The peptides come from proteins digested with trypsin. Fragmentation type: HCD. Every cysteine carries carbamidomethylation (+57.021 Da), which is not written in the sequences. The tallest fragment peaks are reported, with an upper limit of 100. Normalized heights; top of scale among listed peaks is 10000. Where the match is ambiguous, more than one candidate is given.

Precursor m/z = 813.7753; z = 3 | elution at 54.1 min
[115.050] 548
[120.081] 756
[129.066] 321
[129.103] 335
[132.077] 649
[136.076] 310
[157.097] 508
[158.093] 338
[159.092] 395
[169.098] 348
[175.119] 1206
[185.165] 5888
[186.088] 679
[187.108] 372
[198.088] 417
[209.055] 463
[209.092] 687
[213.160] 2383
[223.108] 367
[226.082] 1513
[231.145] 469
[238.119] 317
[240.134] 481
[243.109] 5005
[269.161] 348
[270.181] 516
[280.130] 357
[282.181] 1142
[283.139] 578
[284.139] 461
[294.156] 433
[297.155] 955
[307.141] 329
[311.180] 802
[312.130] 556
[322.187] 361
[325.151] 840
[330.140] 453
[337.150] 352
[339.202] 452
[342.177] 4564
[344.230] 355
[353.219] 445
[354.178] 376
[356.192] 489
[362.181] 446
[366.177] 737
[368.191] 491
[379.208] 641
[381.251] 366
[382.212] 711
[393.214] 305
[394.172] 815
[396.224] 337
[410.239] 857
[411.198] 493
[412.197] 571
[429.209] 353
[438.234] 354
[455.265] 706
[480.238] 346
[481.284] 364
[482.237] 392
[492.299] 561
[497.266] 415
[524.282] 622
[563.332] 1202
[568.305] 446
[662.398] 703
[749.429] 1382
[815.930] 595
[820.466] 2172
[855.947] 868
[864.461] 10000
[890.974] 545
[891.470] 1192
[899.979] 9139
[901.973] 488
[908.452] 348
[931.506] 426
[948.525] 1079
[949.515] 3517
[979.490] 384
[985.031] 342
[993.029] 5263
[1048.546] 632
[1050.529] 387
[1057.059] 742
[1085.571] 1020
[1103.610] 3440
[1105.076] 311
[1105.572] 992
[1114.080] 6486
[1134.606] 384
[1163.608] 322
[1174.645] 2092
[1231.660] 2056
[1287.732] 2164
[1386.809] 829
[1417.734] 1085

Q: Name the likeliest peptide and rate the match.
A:
1. IVGGQSVAPGRWPWQASVALGFR, probability 0.99

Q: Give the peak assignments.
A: 175.119 [y1], 322.187 [y2], 379.208 [y3], 492.299 [y4], 563.332 [y5], 662.398 [y6], 749.429 [y7], 820.466 [y8], 948.525 [y9], 1134.606 [y10], 1231.660 [y11], 1417.734 [y12], 815.930 [y14++], 864.461 [y15++], 899.979 [y16++], 949.515 [y17++], 993.029 [y18++], 1057.059 [y19++], 1085.571 [y20++], 1114.080 [y21++], 1163.608 [y22++], 213.160 [b2], 270.181 [b3], 455.265 [b5], 158.093 [y1-NH3], 362.181 [y3-NH3], 931.506 [y9-NH3], 855.947 [y15-NH3++], 890.974 [y16-H2O++], 891.470 [y16-NH3++], 1048.546 [y19-NH3++], 1105.076 [y21-H2O++], 1105.572 [y21-NH3++], 438.234 [b5-NH3], 524.282 [b6-H2O], 185.165 [a2], 115.050 [internal-GG], 129.103 [internal-VG-CO], 157.097 [internal-VG], 169.098 [internal-AP], 186.088 [internal-GQ], 187.108 [internal-SV], 243.109 [internal-GGQ], 284.139 [internal-WP], 330.140 [internal-GGQS], 342.177 [internal-VGGQ], 412.197 [internal-PWQ], 497.266 [internal-PGRW], 120.081 [imm. F], 159.092 [imm. W]

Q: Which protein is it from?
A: Transmembrane protease serine 5 (TMPRSS5, Q9H3S3), residues 218 to 240.

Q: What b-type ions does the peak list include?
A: b2, b3 and b5.

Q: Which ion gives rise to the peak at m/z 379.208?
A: m/z: 379.208 | Ion: y3 | Description: the last 3 residues (GFR), charge 1+